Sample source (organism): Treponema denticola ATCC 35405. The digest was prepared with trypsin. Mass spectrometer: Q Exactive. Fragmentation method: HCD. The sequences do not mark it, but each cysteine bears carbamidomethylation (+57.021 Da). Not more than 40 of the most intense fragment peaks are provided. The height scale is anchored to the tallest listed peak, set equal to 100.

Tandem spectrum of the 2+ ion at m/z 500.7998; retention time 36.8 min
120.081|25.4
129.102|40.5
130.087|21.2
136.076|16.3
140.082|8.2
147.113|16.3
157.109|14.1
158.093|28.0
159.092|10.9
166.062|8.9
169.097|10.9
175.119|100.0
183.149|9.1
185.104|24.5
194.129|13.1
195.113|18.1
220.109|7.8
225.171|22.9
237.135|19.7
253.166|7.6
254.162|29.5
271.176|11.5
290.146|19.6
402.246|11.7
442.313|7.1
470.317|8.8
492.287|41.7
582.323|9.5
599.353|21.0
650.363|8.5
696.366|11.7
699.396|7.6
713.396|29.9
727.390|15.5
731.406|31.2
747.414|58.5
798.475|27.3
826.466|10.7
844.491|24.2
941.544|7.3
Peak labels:
| m/z | ion |
|---|---|
| 157.109 | y(1)-H2O |
| 158.093 | y(1)-NH3 |
| 175.119 | y(1) |
| 253.166 | b(2)-NH3 |
| 271.176 | y(2)-NH3 |
| 402.246 | y(3) |
| 492.287 | parent-NH3++ |
| 582.323 | b(5)-NH3 |
| 599.353 | b(5) |
| 696.366 | b(6)-NH3 |
| 713.396 | b(6) |
| 731.406 | y(6) |
| 844.491 | y(7) |
Candidates, best first:
1. RLTVENLR | confident
Modifications: none
Precursor error: +2.5 ppm
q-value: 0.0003